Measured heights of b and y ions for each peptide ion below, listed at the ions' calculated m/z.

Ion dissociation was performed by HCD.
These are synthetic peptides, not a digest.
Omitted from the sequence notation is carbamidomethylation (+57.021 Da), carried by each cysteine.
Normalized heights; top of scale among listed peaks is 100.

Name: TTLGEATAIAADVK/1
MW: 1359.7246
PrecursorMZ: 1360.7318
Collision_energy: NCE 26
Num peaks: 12
503.282 79 y5+
616.366 43 y6+
687.404 32 y7+
745.373 65 b8+
788.451 21 y8+
858.457 97 b9+
859.488 27 y9+
929.494 44 b10+
1000.531 37 b11+
1045.552 34 y11+
1115.558 100 b12+
1214.626 34 b13+

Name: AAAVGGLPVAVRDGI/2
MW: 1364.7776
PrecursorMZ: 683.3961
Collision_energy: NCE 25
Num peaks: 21
143.081 5 b2+
214.119 30 b3+
313.187 15 b4+
370.208 7 b5+
413.743 6 y8++
427.230 9 b6+
460.251 8 y4+
470.285 2 y9++
540.314 29 b7+
559.320 4 y5+
576.840 6 y12++
612.359 3 y13++
630.357 6 y6+
729.425 2 y7+
736.435 1 b9+
807.472 1 b10+
826.478 100 y8+
939.562 4 y9+
996.584 11 y10+
1053.605 38 y11+
1152.674 4 y12+

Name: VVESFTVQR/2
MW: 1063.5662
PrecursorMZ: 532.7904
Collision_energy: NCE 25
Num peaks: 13
175.119 2 y1+
199.144 38 b2+
303.178 5 y2+
328.187 8 b3+
402.246 4 y3+
415.219 3 b4+
433.722 3 y7++
483.256 4 y8++
503.294 14 y4+
650.362 11 y5+
737.394 34 y6+
866.437 100 y7+
965.505 7 y8+

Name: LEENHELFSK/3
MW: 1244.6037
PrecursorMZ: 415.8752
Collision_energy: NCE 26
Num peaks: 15
147.113 24 y1+
234.145 35 y2+
243.134 21 b2+
376.664 3 b6++
380.703 15 y6++
381.213 20 y3+
437.725 17 y7++
494.297 9 y4+
502.246 55 y8++
566.767 100 y9++
623.340 15 y5+
752.321 13 b6+
760.399 13 y6+
865.405 3 b7+
874.442 8 y7+

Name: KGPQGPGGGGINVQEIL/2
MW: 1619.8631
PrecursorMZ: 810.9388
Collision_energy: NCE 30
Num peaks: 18
132.102 44 y1+
186.124 22 b2+
245.186 44 y2+
283.176 10 b3+
411.235 12 b4+
468.257 17 b5+
510.765 24 b12++
560.299 54 b13++
624.328 56 b14++
688.849 100 b15++
736.374 24 b9+
745.392 17 b16++
793.395 17 b10+
906.479 41 b11+
1020.522 64 b12+
1119.591 68 b13+
1247.649 47 b14+
1376.692 22 b15+

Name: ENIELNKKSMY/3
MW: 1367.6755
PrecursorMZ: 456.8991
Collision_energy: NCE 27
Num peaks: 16
182.081 49 y1+
244.093 5 b2+
313.122 5 y2+
328.675 2 y5++
357.177 3 b3+
385.697 18 y6++
442.239 69 y7++
506.760 100 y8++
528.249 8 y4+
563.302 66 y9++
594.308 2 b10++
620.324 16 y10++
656.344 7 y5+
770.387 10 y6+
883.471 6 y7+
1012.513 3 y8+

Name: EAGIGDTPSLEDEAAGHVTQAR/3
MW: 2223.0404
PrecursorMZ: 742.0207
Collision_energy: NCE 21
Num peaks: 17
201.087 2 b2+
258.108 9 b3+
371.193 10 b4+
428.214 2 b5+
475.262 1 y4+
543.241 2 b6+
642.302 2 y12++
644.289 3 b7+
698.844 1 y13++
742.360 97 y14++
768.411 2 y7+
790.887 49 y15++
841.411 22 y16++
898.924 16 y17++
927.435 100 y18++
983.977 4 y19++
1012.488 7 y20++

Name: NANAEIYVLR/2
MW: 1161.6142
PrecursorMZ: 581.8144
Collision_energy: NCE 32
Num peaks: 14
175.119 12 y1+
186.087 60 b2+
288.203 9 y2+
300.130 16 b3+
371.167 11 b4+
387.271 13 y3+
500.210 3 b5+
550.335 56 y4+
663.419 68 y5+
792.461 65 y6+
863.499 74 y7+
977.541 100 y8+
988.510 3 b9+
1048.579 3 y9+

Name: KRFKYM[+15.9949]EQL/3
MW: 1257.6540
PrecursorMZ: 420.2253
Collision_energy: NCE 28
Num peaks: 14
132.102 57 y1+
260.160 1 y2+
280.687 2 b4++
285.203 5 b2+
362.219 6 b5++
432.272 5 b3+
435.736 20 b6++
500.258 76 b7++
560.367 8 b4+
564.287 100 b8++
565.787 3 y8++
723.430 7 b5+
870.465 2 b6+
999.508 2 b7+

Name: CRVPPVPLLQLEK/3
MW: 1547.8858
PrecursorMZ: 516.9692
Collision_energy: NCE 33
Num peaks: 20
147.113 7 y1+
208.607 4 b3++
257.134 72 b4++
276.155 4 y2+
305.660 27 b5++
317.139 3 b2+
355.194 2 b6++
389.239 6 y3+
403.721 2 b7++
416.207 100 b3+
420.763 45 y7++
460.263 2 b8++
513.260 8 b4+
517.298 19 y4+
610.313 1 b5+
630.382 26 y5+
709.381 39 b6+
743.466 14 y6+
840.519 53 y7+
919.518 1 b8+

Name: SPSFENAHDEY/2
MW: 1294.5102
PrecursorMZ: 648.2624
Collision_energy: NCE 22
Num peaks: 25
182.081 20 y1+
185.092 43 b2+
272.124 18 b3+
311.124 5 y2+
419.193 8 b4+
426.151 6 y3+
435.691 4 b8++
493.204 17 b9++
512.704 2 y8++
548.235 12 b5+
556.220 25 y9++
557.725 100 b10++
563.210 18 y4+
604.746 91 y10++
634.247 11 y5+
662.278 4 b6+
733.315 5 b7+
748.290 28 y6+
870.374 11 b8+
877.332 48 y7+
985.401 10 b9+
1024.401 35 y8+
1111.433 65 y9+
1114.444 11 b10+
1208.485 2 y10+

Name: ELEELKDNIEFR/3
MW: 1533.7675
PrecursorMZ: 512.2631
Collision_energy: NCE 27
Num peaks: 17
175.119 7 y1+
243.134 15 b2+
282.661 5 y4++
322.187 51 y2+
372.177 4 b3+
451.230 90 y3+
461.243 53 y7++
517.785 59 y8++
564.314 15 y4+
582.306 42 y9++
646.828 100 y10++
678.357 9 y5+
703.370 9 y11++
793.384 26 y6+
921.479 7 y7+
971.468 3 b8+
1034.563 2 y8+

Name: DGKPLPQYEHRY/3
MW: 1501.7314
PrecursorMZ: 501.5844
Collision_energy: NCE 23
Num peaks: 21
182.081 3 y1+
238.124 6 y3++
301.151 10 b3+
302.646 3 y4++
304.674 5 b6++
338.182 3 y2+
368.703 10 b7++
384.177 10 y5++
450.235 5 b8++
475.241 15 y3+
496.733 55 y7++
511.287 19 b5+
553.275 3 y8++
601.801 100 y9++
604.284 13 y4+
608.340 3 b6+
665.849 2 y10++
736.399 8 b7+
767.347 16 y5+
895.406 3 y6+
992.458 6 y7+

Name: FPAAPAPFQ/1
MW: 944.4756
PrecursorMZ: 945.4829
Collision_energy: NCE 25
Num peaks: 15
147.076 2 y1+
245.128 7 b2+
294.145 2 y2+
316.166 6 b3+
387.203 13 b4+
391.198 51 y3+
462.235 3 y4+
484.255 8 b5+
555.293 64 b6+
559.287 100 y5+
630.325 23 y6+
652.345 3 b7+
701.362 4 y7+
798.414 9 y8+
799.414 13 b8+